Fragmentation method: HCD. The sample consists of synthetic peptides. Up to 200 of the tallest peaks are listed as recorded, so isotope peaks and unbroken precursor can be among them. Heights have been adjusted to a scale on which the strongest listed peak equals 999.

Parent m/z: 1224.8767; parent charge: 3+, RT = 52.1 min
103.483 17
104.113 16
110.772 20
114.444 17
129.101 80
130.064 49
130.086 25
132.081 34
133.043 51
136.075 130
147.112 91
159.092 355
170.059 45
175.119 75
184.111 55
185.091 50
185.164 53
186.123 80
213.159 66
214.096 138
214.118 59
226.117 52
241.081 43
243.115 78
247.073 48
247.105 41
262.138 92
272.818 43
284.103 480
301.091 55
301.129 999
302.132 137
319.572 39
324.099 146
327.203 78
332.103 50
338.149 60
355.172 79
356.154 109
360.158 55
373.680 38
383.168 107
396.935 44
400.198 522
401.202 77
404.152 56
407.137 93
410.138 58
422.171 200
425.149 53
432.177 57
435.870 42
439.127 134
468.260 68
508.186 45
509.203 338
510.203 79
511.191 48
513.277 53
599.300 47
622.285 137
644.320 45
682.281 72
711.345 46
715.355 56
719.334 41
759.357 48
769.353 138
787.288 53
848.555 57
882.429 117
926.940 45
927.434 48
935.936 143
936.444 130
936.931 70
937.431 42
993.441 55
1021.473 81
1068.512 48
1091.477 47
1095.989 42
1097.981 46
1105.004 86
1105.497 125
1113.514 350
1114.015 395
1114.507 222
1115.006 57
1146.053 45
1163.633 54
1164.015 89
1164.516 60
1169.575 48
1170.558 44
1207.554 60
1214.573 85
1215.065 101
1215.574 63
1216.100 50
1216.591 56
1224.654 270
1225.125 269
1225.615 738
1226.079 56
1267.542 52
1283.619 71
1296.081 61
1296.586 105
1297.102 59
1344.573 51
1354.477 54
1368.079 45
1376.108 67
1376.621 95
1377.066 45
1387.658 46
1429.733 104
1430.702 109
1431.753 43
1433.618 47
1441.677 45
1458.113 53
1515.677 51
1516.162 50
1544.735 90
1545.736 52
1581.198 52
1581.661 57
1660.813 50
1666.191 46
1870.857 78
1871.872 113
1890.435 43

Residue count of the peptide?
A total of 30 residues.

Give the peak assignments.
147.112 -> y(1) | 262.138 -> y(2) | 422.171 -> y(3) | 509.203 -> y(4) | 622.285 -> y(5) | 769.353 -> y(6) | 882.429 -> y(7) | 1429.733 -> y(11) | 715.355 -> y(11)^2+ | 1544.735 -> y(12) | 1870.857 -> y(15) | 935.936 -> y(15)^2+ | 1021.473 -> y(17)^2+ | 1113.514 -> y(19)^2+ | 1164.015 -> y(20)^2+ | 1214.573 -> y(21)^2+ | 1296.081 -> y(22)^2+ | 1376.108 -> y(23)^2+ | 301.129 -> b(2) | 400.198 -> b(3) | 513.277 -> b(4) | 644.320 -> b(5) | 759.357 -> b(6) | 129.101 -> y(1)-18 | 130.086 -> y(1)-17 | 404.152 -> y(3)-18 | 926.940 -> y(15)-18^2+ | 1105.004 -> y(19)-17^2+ | 284.103 -> b(2)-17 | 383.168 -> b(3)-17 | 185.091 -> internal PS | 185.164 -> internal VL-28 | 186.123 -> internal NV-28 | 213.159 -> internal VL | 214.118 -> internal NV | 247.073 -> internal MD | 324.099 -> internal YC(cam) | 327.203 -> internal NVL | 356.154 -> internal PSGN | 360.158 -> internal LMD | 407.137 -> internal C(cam)YT-18 | 410.138 -> internal MDY | 425.149 -> internal C(cam)YT | 439.127 -> internal DYC(cam) | 711.345 -> internal PNDDIR | 133.043 -> immonium C(cam) | 136.075 -> immonium Y | 159.092 -> immonium W | 302.132 -> b(2) isotope | 401.202 -> b(3) isotope | 510.203 -> y(4) isotope | 927.434 -> y(15)-18^2+ isotope | 936.444 -> y(15)^2+ isotope | 1105.497 -> y(19)-17^2+ isotope | 1114.015 -> y(19)^2+ isotope | 1114.507 -> y(19)^2+ 2nd isotope | 1115.006 -> y(19)^2+ 3rd isotope | 1164.516 -> y(20)^2+ isotope | 1215.065 -> y(21)^2+ isotope | 1215.574 -> y(21)^2+ 2nd isotope | 1296.586 -> y(22)^2+ isotope | 1376.621 -> y(23)^2+ isotope | 1545.736 -> y(12) isotope | 1871.872 -> y(15) isotope

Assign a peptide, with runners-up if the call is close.
WNVLMDYC(cam)YTTPSGNPNDDIRYDLFLSC(cam)DK
Probability correct: 99%

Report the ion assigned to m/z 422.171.
m/z 422.171: y(3), the last 3 residues (CDK), charge 1+.

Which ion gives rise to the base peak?
The peak at m/z 301.129 is assigned to b(2), which represents the first 2 residues (WN), charge 1+.

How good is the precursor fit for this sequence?
From the calculated m/z, 1224.8742, an error of +2.1 ppm follows.

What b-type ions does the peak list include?
b2, b3, b4, b5 and b6.